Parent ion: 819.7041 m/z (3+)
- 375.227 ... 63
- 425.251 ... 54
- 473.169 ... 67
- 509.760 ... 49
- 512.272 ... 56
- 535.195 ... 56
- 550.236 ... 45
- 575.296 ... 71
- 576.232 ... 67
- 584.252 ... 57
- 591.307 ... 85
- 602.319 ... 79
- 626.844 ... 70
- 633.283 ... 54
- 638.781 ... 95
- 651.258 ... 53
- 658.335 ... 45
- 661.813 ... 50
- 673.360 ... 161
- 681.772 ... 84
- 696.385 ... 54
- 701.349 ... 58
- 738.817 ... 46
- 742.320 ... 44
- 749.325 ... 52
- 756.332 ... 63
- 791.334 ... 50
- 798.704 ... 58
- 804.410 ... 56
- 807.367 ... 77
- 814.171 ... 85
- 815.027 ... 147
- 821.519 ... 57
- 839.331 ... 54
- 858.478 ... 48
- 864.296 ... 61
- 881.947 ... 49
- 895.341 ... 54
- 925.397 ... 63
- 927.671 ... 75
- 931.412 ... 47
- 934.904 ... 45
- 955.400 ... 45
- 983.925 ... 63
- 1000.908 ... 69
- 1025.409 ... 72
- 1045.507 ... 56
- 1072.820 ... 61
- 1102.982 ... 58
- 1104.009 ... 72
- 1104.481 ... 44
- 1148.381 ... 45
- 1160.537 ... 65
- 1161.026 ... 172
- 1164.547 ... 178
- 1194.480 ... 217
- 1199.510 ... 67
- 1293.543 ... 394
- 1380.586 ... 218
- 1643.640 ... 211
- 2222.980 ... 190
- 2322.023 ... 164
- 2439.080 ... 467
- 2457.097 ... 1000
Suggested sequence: HPDEMFWNHVSMC[+57.0215]IVN[+0.9840]GGGIR
Conf.: low
Annotation: {"y7": 673.360, "y11": 1164.547, "y19": 2222.980, "y20^2+": 1160.537, "b9": 1194.480, "b10": 1293.543, "b11": 1380.586, "y19-H2O^2+": 1102.982, "prec": 2457.097, "int. PDEM": 473.169}

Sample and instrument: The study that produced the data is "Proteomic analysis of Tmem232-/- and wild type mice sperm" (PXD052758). The sample material stems from Mus musculus. Sample conditions: material: sperm from caudal epididymis; time: 8 weeks old; multiplexed genotypes: Tmem232 knockout and wild type. Peptides were generated by digestion with trypsin. Mass spectrometer used: timsTOF Pro. Peaks come from MaxQuant's processed lists, in which most multiply charged fragments are given as 1+.